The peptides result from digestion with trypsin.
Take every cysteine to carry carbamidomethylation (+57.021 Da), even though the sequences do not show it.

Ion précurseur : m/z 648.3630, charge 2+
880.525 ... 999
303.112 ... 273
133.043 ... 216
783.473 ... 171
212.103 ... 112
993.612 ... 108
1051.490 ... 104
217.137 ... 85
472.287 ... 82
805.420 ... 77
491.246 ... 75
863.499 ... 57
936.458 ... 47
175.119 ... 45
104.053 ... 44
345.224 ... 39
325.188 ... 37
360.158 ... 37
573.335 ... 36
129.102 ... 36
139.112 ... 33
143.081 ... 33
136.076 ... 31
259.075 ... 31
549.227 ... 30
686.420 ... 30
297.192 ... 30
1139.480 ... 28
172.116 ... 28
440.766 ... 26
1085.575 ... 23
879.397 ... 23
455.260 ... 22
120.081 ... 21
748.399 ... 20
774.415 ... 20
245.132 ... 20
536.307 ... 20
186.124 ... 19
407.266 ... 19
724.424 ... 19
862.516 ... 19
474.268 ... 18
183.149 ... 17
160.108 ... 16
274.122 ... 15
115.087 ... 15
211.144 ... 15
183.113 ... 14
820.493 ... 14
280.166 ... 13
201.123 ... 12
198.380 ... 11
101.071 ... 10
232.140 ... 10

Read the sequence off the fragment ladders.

Precursor neutral mass is 1294.711 Da (m/z 648.3630, charge state 2+).

y ions, from the C-terminus, starting at water plus a proton (19.018):
y1 175.119: +156.101 = R
y2 232.140: +57.021 = G
y3 345.224: +113.084 = L/I
y4 474.268: +129.044 = E
y5 573.335: +99.067 = V
y6 686.420: +113.085 = L/I
y7 783.473: +97.053 = P
y8 880.525: +97.052 = P
y9 993.612: +113.087 = L/I
Taking the last y ion from MH+ leaves 302.11 = a gap, not read here

b ions, from the N-terminus, starting at a proton (1.007):
b2 143.081: +142.074 = possibly A + A
b3 303.112: +160.031 = C(+57.02)

Combined: <142.074>CLPPLVELGR. These steps give only the mass of each gap. Read L as L or I.

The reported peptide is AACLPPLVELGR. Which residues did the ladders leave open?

142.074 Da is AA, whose residues add up to 142.074.
Calculated mass 1294.707 Da; observed 1294.711 Da.

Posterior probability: 0.99
Labelled peaks: 115.09 is a2; 133.04 is immonium C(cam); 143.08 is b2; 175.12 is y1; 183.15 is internal LP-CO; 211.14 is internal LP; 232.14 is y2; 274.12 is internal CL; 303.11 is b3; 345.22 is y3; 407.27 is internal PPLV; 440.77 is y8++; 474.27 is y4; 536.31 is internal PPLVE; 573.34 is y5; 686.42 is y6; 783.47 is y7; 862.52 is y8-H2O; 863.50 is y8-NH3; 880.53 is y8; 993.61 is y9